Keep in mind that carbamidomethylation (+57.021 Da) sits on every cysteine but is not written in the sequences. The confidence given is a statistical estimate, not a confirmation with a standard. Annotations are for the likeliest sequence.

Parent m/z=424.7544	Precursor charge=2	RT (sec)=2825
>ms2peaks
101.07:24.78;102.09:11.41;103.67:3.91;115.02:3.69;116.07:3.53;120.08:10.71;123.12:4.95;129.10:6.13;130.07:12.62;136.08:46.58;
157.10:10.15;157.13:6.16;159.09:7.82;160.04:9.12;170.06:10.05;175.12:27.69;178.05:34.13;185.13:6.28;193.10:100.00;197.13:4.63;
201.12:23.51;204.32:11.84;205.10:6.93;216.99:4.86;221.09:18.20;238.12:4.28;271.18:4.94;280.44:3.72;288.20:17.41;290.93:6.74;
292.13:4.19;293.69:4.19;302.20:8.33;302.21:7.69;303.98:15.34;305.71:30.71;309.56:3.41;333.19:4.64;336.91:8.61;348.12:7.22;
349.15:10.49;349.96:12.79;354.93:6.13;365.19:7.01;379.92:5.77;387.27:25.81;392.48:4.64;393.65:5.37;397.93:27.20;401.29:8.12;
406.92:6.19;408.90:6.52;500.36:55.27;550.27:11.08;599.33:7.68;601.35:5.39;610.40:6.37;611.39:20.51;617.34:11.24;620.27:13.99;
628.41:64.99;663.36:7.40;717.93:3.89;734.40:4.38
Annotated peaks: Imm-Y 136.08 | y1 175.12 | a2 193.10 | b2 221.09 | y2-NH3 271.18 | y2 288.20 | b3 292.13 | b4 349.15 | y3 387.27 | y4 500.36 | y6-NH3 611.39 | y6 628.41
Matches:
  YGAGIVLR (very high, 98%)
Mods: none | Formula: C39H65N11O10 | Theoretical neutral mass: 847.4916 Da | Explained intensity: 45% | Bond coverage: 6 of 7 | From protein: Sorting and assembly machinery component 50 homolog (SAMM50, Q9Y512) | Protein's organism: Homo sapiens | Measured neutral mass: 847.494 Da

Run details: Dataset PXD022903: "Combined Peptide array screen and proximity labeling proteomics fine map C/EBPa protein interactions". Organism: Homo sapiens. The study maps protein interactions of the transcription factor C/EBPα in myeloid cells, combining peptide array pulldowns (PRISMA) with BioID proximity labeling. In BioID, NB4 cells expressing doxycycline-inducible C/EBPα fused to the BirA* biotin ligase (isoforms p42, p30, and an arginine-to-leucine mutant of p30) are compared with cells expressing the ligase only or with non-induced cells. Conditions of this sample: strain: NB4; material: cells; extract: neutravidin pulldown of biotinylated proteins; method: BioID, label-free DDA, Q Exactive HF-X. For digestion, trypsin was used. Acquired with HCD fragmentation.